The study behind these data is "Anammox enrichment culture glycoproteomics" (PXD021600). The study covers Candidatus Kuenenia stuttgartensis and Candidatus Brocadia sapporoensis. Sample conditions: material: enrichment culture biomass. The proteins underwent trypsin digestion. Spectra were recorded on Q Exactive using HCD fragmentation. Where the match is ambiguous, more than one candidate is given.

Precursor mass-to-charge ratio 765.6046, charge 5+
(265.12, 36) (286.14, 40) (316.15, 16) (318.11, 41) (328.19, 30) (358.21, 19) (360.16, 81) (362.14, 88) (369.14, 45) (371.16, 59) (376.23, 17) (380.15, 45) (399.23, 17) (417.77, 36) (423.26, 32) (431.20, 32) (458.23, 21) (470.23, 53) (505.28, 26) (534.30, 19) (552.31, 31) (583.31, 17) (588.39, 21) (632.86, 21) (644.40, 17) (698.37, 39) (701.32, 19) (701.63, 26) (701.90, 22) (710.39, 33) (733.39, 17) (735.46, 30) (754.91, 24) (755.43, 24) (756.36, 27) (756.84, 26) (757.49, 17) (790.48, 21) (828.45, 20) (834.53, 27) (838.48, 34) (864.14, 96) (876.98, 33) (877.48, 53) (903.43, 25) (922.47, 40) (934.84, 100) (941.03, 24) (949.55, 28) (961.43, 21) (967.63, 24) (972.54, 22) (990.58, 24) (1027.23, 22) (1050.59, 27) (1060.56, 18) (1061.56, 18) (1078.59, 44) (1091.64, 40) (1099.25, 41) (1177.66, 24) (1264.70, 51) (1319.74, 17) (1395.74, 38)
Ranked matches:
- LMDAVDTYIPDPVREIDKPFLMSVEDVFSIK[Methyl]GR[Methyl] | 85%
Calculated mass: 3822.9576 Da | Matched intensity: 55% | Bonds covered: 18 of 32 | From protein: Elongation factor Tu (tufA, Q1Q123)
Peak labels: y5+ 588.39, y6+ +F 735.46, y7+ +V 834.53, y7++ 417.77, y8+ +D 949.55, y9+ +E 1078.59, y10+ +V 1177.66, y11+ +S 1264.70, y11++ 632.86, y12+ +M 1395.74, y12++ 698.37, y13++ +L 754.91, y14++ +F 828.45, y15++ +P 876.98, y16++ +K 941.03, y22+++ 864.14, y24+++ +PD 934.84, y25+++ +I 972.54, y27+++ +TY 1060.56, b3+ +LMD 360.16, b4+ +A 431.20, y9-NH3+ 1061.56, DAV internal 286.14, VDT internal 316.15, MDA internal 318.11, PFL internal 358.21, DTY-H2O internal 362.14, DTY internal 380.15, PVREID internal 710.39, y15++ isotope 877.48